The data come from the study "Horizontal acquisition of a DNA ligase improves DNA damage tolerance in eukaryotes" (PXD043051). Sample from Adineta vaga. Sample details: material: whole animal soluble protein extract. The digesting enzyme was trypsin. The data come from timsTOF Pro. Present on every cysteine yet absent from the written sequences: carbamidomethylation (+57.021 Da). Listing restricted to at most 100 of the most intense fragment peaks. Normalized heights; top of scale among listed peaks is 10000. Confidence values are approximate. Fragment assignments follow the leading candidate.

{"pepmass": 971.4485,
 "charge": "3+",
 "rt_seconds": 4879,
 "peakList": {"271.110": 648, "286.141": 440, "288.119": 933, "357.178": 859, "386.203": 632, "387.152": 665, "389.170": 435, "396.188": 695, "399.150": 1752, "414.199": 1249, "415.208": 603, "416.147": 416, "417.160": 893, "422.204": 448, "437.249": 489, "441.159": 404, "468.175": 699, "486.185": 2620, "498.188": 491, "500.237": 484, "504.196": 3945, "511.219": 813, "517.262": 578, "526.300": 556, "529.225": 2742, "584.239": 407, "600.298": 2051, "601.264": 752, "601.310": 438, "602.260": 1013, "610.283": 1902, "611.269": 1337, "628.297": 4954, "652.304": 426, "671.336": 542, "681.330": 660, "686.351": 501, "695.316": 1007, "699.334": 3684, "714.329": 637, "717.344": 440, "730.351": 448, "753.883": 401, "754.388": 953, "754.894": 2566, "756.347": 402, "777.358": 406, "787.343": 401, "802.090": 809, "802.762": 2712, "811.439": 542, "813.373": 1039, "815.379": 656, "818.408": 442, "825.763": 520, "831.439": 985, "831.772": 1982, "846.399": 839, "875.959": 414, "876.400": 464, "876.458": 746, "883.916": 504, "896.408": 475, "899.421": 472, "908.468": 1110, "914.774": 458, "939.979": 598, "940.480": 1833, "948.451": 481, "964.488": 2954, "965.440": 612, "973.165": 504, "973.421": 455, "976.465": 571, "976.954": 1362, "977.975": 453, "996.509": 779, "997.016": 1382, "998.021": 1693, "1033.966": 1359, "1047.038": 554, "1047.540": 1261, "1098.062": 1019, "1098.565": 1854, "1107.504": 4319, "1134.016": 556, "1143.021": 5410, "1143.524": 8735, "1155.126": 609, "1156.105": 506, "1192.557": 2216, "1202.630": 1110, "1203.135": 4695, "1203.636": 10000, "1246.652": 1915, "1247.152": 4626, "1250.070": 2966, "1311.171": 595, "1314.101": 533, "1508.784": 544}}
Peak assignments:
mz,ion
526.300,y4
756.347,y6 +DD
813.373,y7 +G
695.316,y12^2+
883.916,y15^2+ +TLY
976.465,y17^2+ +GQ
1033.966,y18^2+ +D
1107.504,y19^2+ +F
1143.021,y20^2+ +A
1192.557,y21^2+ +V
1250.070,y22^2+ +D
1314.101,y23^2+ +Q
876.400,y23^3+
286.141,b3 +GDL
414.199,b4 +Q
529.225,b5 +D
628.297,b6 +V
699.334,b7 +A
846.399,b8 +F
1134.016,y20-H2O^2+
396.188,b4-H2O
511.219,b5-H2O
610.283,b6-H2O
611.269,b6-NH3
386.203,a4
600.298,a6
671.336,a7
818.408,a8
965.440,prec-H2O^3+
357.178,internal-DLQ
1143.524,y20^2+ 13C
Match: GDLQDVAFDGQTLYSFNDLGDDHEIK (prob. 0.90)
Molecular formula: C127H186N32O47; Precursor mass error: +3.0 ppm; Bonds covered: 12 of 25; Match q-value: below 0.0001; Measured neutral mass: 2911.324 Da; Residues the ladder does not order: G1-L3, G10-Q11, T12-Y14, S15-L19, H23-K26